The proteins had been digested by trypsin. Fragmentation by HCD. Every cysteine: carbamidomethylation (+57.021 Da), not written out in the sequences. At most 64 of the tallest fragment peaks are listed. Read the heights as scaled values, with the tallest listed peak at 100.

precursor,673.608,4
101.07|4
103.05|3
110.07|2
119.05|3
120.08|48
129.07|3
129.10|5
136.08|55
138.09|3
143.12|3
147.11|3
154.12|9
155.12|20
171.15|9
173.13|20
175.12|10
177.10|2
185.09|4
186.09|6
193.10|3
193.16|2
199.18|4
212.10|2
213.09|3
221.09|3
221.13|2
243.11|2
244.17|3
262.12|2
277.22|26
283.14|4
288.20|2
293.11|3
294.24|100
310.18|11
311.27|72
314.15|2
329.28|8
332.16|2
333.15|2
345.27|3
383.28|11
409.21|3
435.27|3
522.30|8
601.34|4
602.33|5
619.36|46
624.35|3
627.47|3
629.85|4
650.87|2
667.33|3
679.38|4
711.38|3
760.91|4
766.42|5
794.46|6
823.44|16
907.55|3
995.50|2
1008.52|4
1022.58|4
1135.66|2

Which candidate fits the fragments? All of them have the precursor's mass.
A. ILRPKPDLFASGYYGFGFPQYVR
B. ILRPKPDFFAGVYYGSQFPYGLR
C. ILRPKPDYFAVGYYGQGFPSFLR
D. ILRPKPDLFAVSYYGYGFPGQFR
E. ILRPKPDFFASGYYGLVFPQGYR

Answer C: ILRPKPDYFAVGYYGQGFPSFLR. b and y ions matched in the spectrum: 2 for A, 3 for B, 14 for C, 2 for D and 2 for E.

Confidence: 99%
Assignments:
| m/z | ion |
|---|---|
| 136.08 | imm(Y) |
| 120.08 | imm(F) |
| 619.36 | y5 |
| 823.44 | y7 |
| 383.28 | b3 |
| 310.18 | y5^2 |
| 175.12 | y1 |
| 522.30 | y4 |
| 602.33 | y5-NH3 |
| 766.42 | y6 |
| 1008.52 | y9 |
| 101.07 | imm(Q) |
| 601.34 | b10^2 |
| 760.91 | b13^2 |
| 199.18 | a2 |
| 679.38 | b12^2 |
| 435.27 | y3 |
| 332.16 | int. FPS |
| 243.11 | int. GQG |
| 333.15 | int. QGF |
| 314.15 | int. FPS-H2O |
| 650.87 | b11^2 |
| 288.20 | y2 |